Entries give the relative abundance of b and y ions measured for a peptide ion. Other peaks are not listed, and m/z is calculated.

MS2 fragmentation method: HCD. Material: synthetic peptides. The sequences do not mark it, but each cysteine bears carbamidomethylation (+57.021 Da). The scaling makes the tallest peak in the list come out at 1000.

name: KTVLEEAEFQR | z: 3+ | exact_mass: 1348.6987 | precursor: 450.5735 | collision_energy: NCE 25
| Ion m/z | Abundance | annotation |
| :--- | :--- | :--- |
| 175.1190 | 110 | y1 |
| 225.6266 | 80 | y3++ |
| 230.1499 | 20 | b2 |
| 286.1761 | 10 | b5++ |
| 290.1479 | 10 | y4++ |
| 303.1775 | 170 | y2 |
| 325.6665 | 80 | y5++ |
| 329.2183 | 80 | b3 |
| 350.6974 | 60 | b6++ |
| 386.2160 | 20 | b7++ |
| 390.1878 | 20 | y6++ |
| 442.3024 | 220 | b4 |
| 450.2459 | 1000 | y3 |
| 571.3450 | 320 | b5 |
| 579.2885 | 550 | y4 |
| 650.3256 | 270 | y5 |
| 700.3876 | 420 | b6 |
| 771.4247 | 210 | b7 |
| 779.3682 | 80 | y6 |
| 900.4673 | 80 | b8 |

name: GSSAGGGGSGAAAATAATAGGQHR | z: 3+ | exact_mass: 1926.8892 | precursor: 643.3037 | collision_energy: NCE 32
| Ion m/z | Abundance | annotation |
| :--- | :--- | :--- |
| 145.0608 | 140 | b2 |
| 175.1190 | 200 | y1 |
| 232.0928 | 200 | b3 |
| 249.1326 | 10 | y4++ |
| 277.6433 | 50 | y5++ |
| 303.1299 | 130 | b4 |
| 312.1779 | 120 | y2 |
| 313.1619 | 70 | y6++ |
| 360.1514 | 70 | b5 |
| 363.6857 | 120 | y7++ |
| 399.2043 | 80 | y8++ |
| 417.1729 | 30 | b6 |
| 434.7228 | 50 | y9++ |
| 440.2365 | 30 | y3 |
| 474.1943 | 20 | b7 |
| 485.2467 | 100 | y10++ |
| 497.2579 | 100 | y4 |
| 520.7653 | 100 | y11++ |
| 554.2794 | 950 | y5 |
| 556.2838 | 150 | y12++ |
| 591.8024 | 240 | y13++ |
| 625.3165 | 660 | y6 |
| 627.3209 | 140 | y14++ |
| 655.8316 | 300 | y15++ |
| 675.2693 | 10 | b10 |
| 699.3477 | 150 | y16++ |
| 726.3641 | 930 | y7 |
| 727.8584 | 200 | y17++ |
| 746.3064 | 30 | b11 |
| 756.3691 | 280 | y18++ |
| 784.8798 | 410 | y19++ |
| 797.4012 | 950 | y8 |
| 813.3906 | 1000 | y20++ |
| 817.3435 | 90 | b12 |
| 848.9091 | 170 | y21++ |
| 868.4384 | 660 | y9 |
| 888.3806 | 60 | b13 |
| 892.4252 | 40 | y22++ |
| 959.4177 | 40 | b14 |
| 969.4861 | 790 | y10 |
| 1040.5232 | 660 | y11 |
| 1111.5603 | 500 | y12 |
| 1182.5974 | 320 | y13 |
| 1253.6345 | 50 | y14 |
| 1310.6560 | 50 | y15 |

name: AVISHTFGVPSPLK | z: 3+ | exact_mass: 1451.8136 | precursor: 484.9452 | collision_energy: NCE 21
| Ion m/z | Abundance | annotation |
| :--- | :--- | :--- |
| 171.1128 | 170 | b2 |
| 271.1708 | 160 | y5++ |
| 357.2496 | 20 | y3 |
| 407.2163 | 20 | b8++ |
| 456.7505 | 20 | b9++ |
| 541.3344 | 270 | y5 |
| 541.8033 | 60 | y10++ |
| 585.3193 | 120 | y11++ |
| 641.8613 | 1000 | y12++ |
| 691.3956 | 40 | y13++ |
| 697.4243 | 40 | y7 |
| 813.4254 | 90 | b8 |
| 844.4927 | 10 | y8 |
| 912.4938 | 30 | b9 |
| 945.5404 | 10 | y9 |

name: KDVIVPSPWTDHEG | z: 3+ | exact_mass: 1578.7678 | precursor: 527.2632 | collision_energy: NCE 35
| Ion m/z | Abundance | annotation |
| :--- | :--- | :--- |
| 205.0819 | 20 | y2 |
| 244.1292 | 180 | b2 |
| 278.1787 | 20 | b5++ |
| 326.7050 | 30 | b6++ |
| 342.1408 | 300 | y3 |
| 343.1976 | 220 | b3 |
| 421.1774 | 710 | y7++ |
| 456.2816 | 390 | b4 |
| 457.1678 | 140 | y4 |
| 464.6934 | 30 | y8++ |
| 513.2198 | 60 | y9++ |
| 555.3501 | 1000 | b5 |
| 558.2155 | 410 | y5 |
| 739.4349 | 170 | b7 |
| 744.2947 | 320 | y6 |
| 841.3475 | 350 | y7 |
| 928.3795 | 70 | y8 |
| 1025.4323 | 40 | y9 |

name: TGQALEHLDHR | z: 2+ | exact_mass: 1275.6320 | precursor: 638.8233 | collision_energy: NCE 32
| Ion m/z | Abundance | annotation |
| :--- | :--- | :--- |
| 159.0764 | 80 | b2 |
| 175.1190 | 160 | y1 |
| 287.1350 | 210 | b3 |
| 312.1779 | 1000 | y2 |
| 339.1775 | 50 | y5++ |
| 358.1721 | 160 | b4 |
| 427.2048 | 90 | y3 |
| 495.7594 | 100 | y8++ |
| 540.2889 | 90 | y4 |
| 588.2994 | 130 | y10++ |
| 677.3478 | 240 | y5 |
| 737.3577 | 100 | b7 |
| 806.3904 | 290 | y6 |
| 850.4418 | 90 | b8 |
| 919.4744 | 220 | y7 |
| 965.4687 | 360 | b9 |
| 990.5115 | 230 | y8 |

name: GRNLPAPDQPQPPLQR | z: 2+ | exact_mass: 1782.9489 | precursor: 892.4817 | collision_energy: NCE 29
| Ion m/z | Abundance | annotation |
| :--- | :--- | :--- |
| 175.1190 | 250 | y1 |
| 610.3671 | 125 | y5 |
| 821.4265 | 1000 | b8 |
| 963.5370 | 875 | y8 |
| 1174.5963 | 250 | b11 |
| 1175.6167 | 250 | y10 |
| 1343.7067 | 250 | y12 |

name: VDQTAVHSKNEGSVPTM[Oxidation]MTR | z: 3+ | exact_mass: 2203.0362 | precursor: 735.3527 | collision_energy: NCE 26
| Ion m/z | Abundance | annotation |
| :--- | :--- | :--- |
| 215.1026 | 53 | b2 |
| 343.1612 | 105 | b3 |
| 376.6751 | 263 | y6++ |
| 515.2460 | 53 | b5 |
| 605.2966 | 158 | b11++ |
| 633.8073 | 53 | b12++ |
| 677.3233 | 158 | b13++ |
| 726.8575 | 684 | b14++ |
| 727.3423 | 474 | y13++ |
| 752.3430 | 1000 | y6 |
| 795.8718 | 211 | y14++ |
| 845.4060 | 105 | y15++ |
| 851.4114 | 53 | y7 |
| 880.9246 | 105 | y16++ |
| 931.4484 | 158 | y17++ |
| 995.4648 | 158 | y9 |
| 1452.7078 | 53 | b14 |

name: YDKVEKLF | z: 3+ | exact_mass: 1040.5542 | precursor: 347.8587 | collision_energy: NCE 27
| Ion m/z | Abundance | annotation |
| :--- | :--- | :--- |
| 166.0863 | 480 | y1 |
| 279.0975 | 30 | b2 |
| 279.1703 | 110 | y2 |
| 382.2393 | 270 | y6++ |
| 407.2653 | 160 | y3 |
| 438.7449 | 20 | b7++ |
| 439.7527 | 1000 | y7++ |
| 506.2609 | 30 | b4 |
| 536.3079 | 230 | y4 |
| 635.3763 | 330 | y5 |